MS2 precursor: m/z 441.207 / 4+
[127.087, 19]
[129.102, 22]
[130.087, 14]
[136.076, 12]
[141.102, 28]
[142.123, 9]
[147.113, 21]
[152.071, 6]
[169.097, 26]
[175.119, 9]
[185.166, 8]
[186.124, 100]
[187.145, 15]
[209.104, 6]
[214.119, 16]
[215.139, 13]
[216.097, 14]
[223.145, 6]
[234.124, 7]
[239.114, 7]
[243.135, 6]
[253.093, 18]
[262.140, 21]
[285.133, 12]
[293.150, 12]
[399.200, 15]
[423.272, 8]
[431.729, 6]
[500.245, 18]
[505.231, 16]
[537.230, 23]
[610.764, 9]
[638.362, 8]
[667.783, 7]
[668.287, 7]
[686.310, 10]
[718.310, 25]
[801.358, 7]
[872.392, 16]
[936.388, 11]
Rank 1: NVLTNFHAM(+15.99)SMTHDK (0.55); NVLTNFHAMSM(+15.99)THDK (0.40)
The site of the modification is ambiguous.
Source protein: Small ribosomal subunit protein eS1 (rps-3A, P48154); Position in protein: 93-107; Observed mass: 1760.799 Da
Matched peaks for the first candidate: 129.10 [y1-18] | 130.09 [y1-17] | 147.11 [y1] | 186.12 [a2] | 187.15 [internal-LT-28] | 209.10 [internal-HA] | 214.12 [b2] | 215.14 [internal-LT] | 216.10 [internal-TN] | 239.11 [internal-TH] | 253.09 [internal-HD] | 262.14 [y2] | 285.13 [internal-FH] | 399.20 [y3] | 500.25 [y4] | 505.23 [y9-64^2] | 537.23 [y9^2] | 610.76 [y10^2] | 667.78 [y11^2] | 668.29 [y11^2 iso1] | 718.31 [y6] | 801.36 [y7-64] | 872.39 [y8-64] | 936.39 [y8]

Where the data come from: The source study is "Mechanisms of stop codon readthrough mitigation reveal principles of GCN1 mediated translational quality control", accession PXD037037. Species in the dataset: Caenorhabditis elegans and Homo sapiens. The proteins underwent trypsin digestion. Acquired on Q Exactive HF with HCD.